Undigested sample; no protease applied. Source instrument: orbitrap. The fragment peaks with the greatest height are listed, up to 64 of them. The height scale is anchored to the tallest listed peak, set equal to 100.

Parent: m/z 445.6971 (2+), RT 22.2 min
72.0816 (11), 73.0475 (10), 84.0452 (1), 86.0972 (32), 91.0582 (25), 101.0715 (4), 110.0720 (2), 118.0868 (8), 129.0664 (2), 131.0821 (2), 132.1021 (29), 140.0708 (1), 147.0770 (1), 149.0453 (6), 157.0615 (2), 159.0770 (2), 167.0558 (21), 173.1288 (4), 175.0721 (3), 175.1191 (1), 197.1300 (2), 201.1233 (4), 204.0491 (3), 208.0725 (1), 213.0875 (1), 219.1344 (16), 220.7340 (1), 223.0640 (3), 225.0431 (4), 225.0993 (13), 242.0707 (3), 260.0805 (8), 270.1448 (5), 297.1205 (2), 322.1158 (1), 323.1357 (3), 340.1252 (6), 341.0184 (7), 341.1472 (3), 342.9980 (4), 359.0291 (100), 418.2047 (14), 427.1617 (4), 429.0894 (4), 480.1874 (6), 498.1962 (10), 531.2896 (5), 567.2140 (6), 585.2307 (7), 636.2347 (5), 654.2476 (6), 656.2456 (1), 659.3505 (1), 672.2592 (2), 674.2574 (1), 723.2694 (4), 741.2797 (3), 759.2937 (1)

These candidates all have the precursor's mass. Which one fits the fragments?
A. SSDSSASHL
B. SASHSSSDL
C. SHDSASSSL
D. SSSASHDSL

Pick C, SHDSASSSL.

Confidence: near certain, 99%
Peak identities: {"y1": 132.1021, "y2": 219.1344, "b2": 225.0993, "b3": 340.1252, "b4": 427.1617, "b5": 498.1962, "b6": 585.2307, "b7": 672.2592, "b8": 759.2937, "y2-H2O": 201.1233, "b3-H2O": 322.1158, "b5-H2O": 480.1874, "b6-H2O": 567.2140, "b7-H2O": 654.2476, "b8-H2O": 741.2797, "imm(L/I)": 86.0972, "imm(H)": 110.0720}